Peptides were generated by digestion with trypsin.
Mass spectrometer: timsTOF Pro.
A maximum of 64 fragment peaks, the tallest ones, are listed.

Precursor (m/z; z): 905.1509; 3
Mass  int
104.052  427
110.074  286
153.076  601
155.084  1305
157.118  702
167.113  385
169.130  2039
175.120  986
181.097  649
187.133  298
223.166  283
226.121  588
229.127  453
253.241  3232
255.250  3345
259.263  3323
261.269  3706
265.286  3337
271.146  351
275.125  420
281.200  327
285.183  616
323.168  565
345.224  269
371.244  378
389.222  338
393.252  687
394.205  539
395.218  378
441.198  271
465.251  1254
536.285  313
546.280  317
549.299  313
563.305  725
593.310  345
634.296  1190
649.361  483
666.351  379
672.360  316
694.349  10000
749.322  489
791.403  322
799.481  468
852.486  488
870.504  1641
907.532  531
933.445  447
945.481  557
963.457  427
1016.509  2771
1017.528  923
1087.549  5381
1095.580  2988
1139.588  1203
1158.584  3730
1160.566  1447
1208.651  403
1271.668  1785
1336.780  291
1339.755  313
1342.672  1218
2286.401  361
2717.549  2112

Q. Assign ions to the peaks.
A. 175.120 y1 +R; 634.296 y5; 749.322 y6 +D; 963.457 y8 +TL; 563.305 b3 +[TMTpro]-NSG; 694.349 b4 +M; 791.403 b5 +P; 945.481 b7 +PG; 1016.509 b8 +A; 1087.549 b9 +A; 1158.584 b10 +A; 1271.668 b11 +I; 1095.580 y22-H2O^2; 1139.588 y23-NH3^2; 546.280 b3-NH3; 666.351 a4; 323.168 internal-PPGA; 394.205 internal-PPGAA; 104.052 M immonium

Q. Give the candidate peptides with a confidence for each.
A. [TMTpro]-NSGMPPGAAAIAVLPVTLDTPM[Oxidation]NR
Match probability: 99%

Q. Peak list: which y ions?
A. y1, y5, y6 and y8.

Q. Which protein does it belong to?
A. Dihydropteridine reductase (Qdpr, G3HR10), residues 165 to 188.

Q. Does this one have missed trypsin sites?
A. None.